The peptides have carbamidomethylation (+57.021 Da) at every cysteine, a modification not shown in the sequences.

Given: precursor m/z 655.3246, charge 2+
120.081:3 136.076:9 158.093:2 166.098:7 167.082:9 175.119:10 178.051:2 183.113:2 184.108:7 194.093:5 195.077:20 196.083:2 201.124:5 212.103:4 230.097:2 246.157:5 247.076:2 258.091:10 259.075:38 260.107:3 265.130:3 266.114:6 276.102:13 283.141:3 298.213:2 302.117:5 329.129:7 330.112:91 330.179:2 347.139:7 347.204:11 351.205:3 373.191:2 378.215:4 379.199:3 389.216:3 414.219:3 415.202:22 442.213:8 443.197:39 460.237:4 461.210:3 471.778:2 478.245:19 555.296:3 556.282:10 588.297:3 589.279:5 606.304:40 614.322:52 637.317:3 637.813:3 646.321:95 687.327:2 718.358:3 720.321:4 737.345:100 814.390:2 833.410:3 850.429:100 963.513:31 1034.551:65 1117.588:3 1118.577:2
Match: QM(ox)ALLMQMTAR (very high)
Modifications: oxidation on M2
Calculated mass: 1308.6352 Da
Matched intensity: 80%
Cleavages seen: 9 of 10
Protein match: Ankyrin repeat domain-containing protein 12 (ANKRD12, Q6UB98)
Protein positions: 136-146
Precursor neutral mass: 1308.635 Da
Assigned peaks: {"737.345": "y(6)", "850.429": "y(7)", "646.321": "precursor-H2O 2+", "330.112": "b(3)-NH3", "1034.551": "y(9)", "606.304": "y(5)", "443.197": "b(4)-NH3", "259.075": "b(2)-NH3", "963.513": "y(8)", "478.245": "y(4)", "276.102": "b(2)", "347.204": "y(3)", "556.282": "b(5)-NH3", "175.119": "y(1)", "258.091": "b(2)-H2O", "442.213": "b(4)-H2O", "347.139": "b(3)", "329.129": "b(3)-H2O", "246.157": "y(2)", "589.279": "y(5)-NH3", "720.321": "y(6)-NH3", "212.103": "b(2)-CH4SO", "460.237": "y(4)-H2O", "283.141": "b(3)-CH4SO", "555.296": "b(5)-H2O", "260.107": "internal-MQ", "1117.588": "y(10)-CH4SO", "588.297": "y(5)-H2O", "833.410": "y(7)-NH3", "373.191": "internal-LMQ", "687.327": "b(6)-NH3", "330.179": "y(3)-NH3", "298.213": "internal-ALL", "814.390": "b(7)-H2O", "158.093": "y(1)-NH3"}

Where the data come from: The material is from Homo sapiens. Proteolysis was carried out with trypsin. The spectra were recorded with HCD fragmentation.